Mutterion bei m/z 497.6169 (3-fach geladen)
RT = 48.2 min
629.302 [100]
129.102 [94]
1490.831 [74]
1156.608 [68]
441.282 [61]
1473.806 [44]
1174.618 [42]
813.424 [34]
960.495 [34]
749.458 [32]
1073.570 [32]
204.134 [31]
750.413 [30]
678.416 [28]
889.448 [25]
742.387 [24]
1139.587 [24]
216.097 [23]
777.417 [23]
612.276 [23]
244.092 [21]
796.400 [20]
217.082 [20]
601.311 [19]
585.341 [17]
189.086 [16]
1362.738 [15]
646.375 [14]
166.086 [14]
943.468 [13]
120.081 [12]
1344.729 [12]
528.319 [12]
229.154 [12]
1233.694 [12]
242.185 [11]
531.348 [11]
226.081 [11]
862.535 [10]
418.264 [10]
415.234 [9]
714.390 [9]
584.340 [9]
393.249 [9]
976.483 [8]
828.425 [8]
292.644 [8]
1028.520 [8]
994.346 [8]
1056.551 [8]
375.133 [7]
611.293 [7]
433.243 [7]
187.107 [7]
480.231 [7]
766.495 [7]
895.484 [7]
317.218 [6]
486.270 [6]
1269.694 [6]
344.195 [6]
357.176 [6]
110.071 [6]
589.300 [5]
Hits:
- KEFSHIAFLTIKG [0.99]
Theoretical neutral mass: 1489.8293 Da
Bond coverage: 9 of 12
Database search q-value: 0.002
Protein match: Lysosomal protective protein (CTSA, P10619)
Position in protein: 442-454
Protein's organism: Homo sapiens
Precursor neutral mass: 1489.829 Da
Order taken from the database: F3-H5, K12-G13
Fragment annotation:
110.071 imm H
120.081 imm F
187.107 y2-17
204.134 y2
242.185 internal IK
317.218 y3
418.264 y4
433.243 internal AFLT
531.348 y5
601.311 a5
611.293 b5-18
612.276 b5-17
629.302 b5
678.416 y6
714.390 a6
742.387 b6
749.458 y7
796.400 b7-17
813.424 b7
862.535 y8
943.468 b8-17
960.495 b8
1056.551 b9-17
1073.570 b9
1156.608 b10-18
1174.618 b10
1233.694 y11
1269.694 b11-18
1344.729 y12-18
1362.738 y12
1490.831 parent

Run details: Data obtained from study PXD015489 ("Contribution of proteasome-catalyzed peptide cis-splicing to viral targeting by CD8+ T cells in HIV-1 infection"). The sample material stems from Homo sapiens. Conditions of this sample: strain: C8166; material: T cell line cells; treatment: HIV-1 IIIB infection; extract: HLA class I-bound peptides (W6/32 immunoprecipitation). The peptides went into the measurement without being digested by a protease. Tandem mass spectra were obtained on Orbitrap Fusion Lumos.